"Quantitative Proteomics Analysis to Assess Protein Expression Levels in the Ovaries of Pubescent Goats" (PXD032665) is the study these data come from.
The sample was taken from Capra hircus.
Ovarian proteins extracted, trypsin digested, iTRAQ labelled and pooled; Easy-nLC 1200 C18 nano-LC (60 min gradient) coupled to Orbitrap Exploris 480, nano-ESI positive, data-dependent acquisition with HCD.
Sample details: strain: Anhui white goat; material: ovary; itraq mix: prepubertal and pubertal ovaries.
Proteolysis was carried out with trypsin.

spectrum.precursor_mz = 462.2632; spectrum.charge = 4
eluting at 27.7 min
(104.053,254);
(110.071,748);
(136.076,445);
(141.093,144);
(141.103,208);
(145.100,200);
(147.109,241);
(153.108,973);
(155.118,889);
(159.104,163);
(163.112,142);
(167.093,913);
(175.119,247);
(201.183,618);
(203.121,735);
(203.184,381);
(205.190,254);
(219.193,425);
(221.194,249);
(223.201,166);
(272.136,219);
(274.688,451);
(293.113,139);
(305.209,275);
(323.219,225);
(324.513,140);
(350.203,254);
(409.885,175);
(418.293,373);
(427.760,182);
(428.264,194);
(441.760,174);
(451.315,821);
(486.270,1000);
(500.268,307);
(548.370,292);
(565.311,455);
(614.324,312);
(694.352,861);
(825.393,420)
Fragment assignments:
451.315  y1 +K[iTRAQ8plex]
548.370  y2 +P
274.688  y2 2+
418.293  b1 +[iTRAQ8plex]-I
500.268  b5 2+
614.324  b7 2+ +ID
409.885  b7 3+
110.071  Imm-H
136.076  Imm-Y
Peptide call: [iTRAQ8plex]-IYH[Carbamidomethyl]SHIDAPK[iTRAQ8plex]
How sure: unlikely
Next best: [iTRAQ8plex]-IYHSH[Carbamidomethyl]IDAPK[iTRAQ8plex], unlikely
Measured neutral mass: 1845.024 Da